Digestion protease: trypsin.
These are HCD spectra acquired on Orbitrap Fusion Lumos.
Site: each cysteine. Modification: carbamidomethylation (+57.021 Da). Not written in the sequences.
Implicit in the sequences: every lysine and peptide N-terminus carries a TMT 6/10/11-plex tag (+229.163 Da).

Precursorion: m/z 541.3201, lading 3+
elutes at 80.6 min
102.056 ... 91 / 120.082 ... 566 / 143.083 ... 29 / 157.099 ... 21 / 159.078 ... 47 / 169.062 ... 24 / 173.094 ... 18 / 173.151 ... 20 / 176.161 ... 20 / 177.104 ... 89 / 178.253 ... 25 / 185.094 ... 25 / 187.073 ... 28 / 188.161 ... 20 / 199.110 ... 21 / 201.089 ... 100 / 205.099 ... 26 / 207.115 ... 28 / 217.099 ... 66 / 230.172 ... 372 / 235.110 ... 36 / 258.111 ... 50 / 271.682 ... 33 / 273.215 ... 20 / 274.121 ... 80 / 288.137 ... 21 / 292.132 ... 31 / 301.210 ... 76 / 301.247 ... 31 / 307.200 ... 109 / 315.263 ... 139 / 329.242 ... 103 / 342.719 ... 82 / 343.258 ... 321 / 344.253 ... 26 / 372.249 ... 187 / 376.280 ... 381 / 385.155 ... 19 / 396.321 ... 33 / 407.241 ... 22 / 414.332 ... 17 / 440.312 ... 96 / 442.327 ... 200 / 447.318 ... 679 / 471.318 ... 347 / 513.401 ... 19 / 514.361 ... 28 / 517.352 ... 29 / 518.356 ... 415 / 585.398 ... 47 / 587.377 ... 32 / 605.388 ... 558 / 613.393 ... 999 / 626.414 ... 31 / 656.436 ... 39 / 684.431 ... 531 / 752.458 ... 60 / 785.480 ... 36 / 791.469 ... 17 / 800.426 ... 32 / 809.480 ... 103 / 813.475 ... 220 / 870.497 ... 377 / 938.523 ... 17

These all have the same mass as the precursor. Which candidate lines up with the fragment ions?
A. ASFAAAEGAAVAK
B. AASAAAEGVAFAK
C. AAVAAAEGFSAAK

Result: C, AAVAAAEGFSAAK.

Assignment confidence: 0.99
Peak identities: 102.056 is imm(E), 120.082 is imm(F), 143.083 is int(AA), 159.078 is int(SA), 169.062 is int(EG-H2O), 173.094 is int(AE-CO), 177.104 is int(GF-CO), 187.073 is int(EG), 201.089 is int(AE), 205.099 is int(GF), 207.115 is int(FS-CO), 217.099 is int(FS-H2O), 230.172 is whole tag, 235.110 is int(FS), 258.111 is int(AEG), 273.215 is a1, 274.121 is int(GFS-H2O), 292.132 is int(GFS), 301.210 is b1, 344.253 is a2, 372.249 is b2, 376.280 is y1, 447.318 is y2, 471.318 is b3, 518.356 is y3, 585.398 is a5, 587.377 is y4-H2O, 605.388 is y4, 613.393 is b5, 656.436 is a6, 684.431 is b6, 752.458 is y5, 785.480 is a7, 791.469 is y6-H2O, 809.480 is y6, 813.475 is b7, 870.497 is b8, 938.523 is y7